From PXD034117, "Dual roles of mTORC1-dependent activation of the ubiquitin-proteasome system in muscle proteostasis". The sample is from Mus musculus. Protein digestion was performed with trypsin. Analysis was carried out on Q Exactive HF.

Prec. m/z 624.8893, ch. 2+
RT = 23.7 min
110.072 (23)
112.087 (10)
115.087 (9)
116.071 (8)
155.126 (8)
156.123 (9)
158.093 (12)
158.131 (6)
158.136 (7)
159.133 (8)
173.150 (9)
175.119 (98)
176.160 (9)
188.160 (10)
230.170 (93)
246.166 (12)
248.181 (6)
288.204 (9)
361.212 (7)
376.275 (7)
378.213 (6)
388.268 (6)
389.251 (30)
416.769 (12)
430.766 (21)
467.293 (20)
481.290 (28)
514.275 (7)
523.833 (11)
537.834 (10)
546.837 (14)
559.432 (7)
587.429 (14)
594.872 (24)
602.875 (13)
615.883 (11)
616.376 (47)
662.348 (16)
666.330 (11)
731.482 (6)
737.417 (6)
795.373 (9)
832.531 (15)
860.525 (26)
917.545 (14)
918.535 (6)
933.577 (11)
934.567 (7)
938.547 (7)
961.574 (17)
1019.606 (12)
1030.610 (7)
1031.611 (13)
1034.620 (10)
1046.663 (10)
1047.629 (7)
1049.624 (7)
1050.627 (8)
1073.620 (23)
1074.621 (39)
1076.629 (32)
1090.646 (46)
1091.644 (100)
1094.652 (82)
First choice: [TMT6plex]-K[TMT6plex]GSETLR [secure]
Modifications: a TMT 6/10/11-plex tag on the N-terminus and a TMT 6/10/11-plex tag on K1 | Elemental formula: C48[13C]8H99N13[15N]2O16 | Monoisotopic mass: 1247.7603 Da | Share of listed intensity explained: 41% | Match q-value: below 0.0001 | Source protein: Obscurin (Obscn, A2AAJ9) | Organism: Mus musculus
Interpreted peaks: 112.087 -> R-NH3 immonium; 158.093 -> y1-NH3; 175.119 -> y1; 230.170 -> tag ion; 288.204 -> y2; 389.251 -> y3; 430.766 -> b4^2; 481.290 -> b5^2; 537.834 -> b6^2; 559.432 -> a1; 587.429 -> b1; 615.883 -> parent-H2O^2; 616.376 -> parent-NH3^2; 662.348 -> y6; 731.482 -> b3; 832.531 -> a4; 860.525 -> b4; 933.577 -> a5; 961.574 -> b5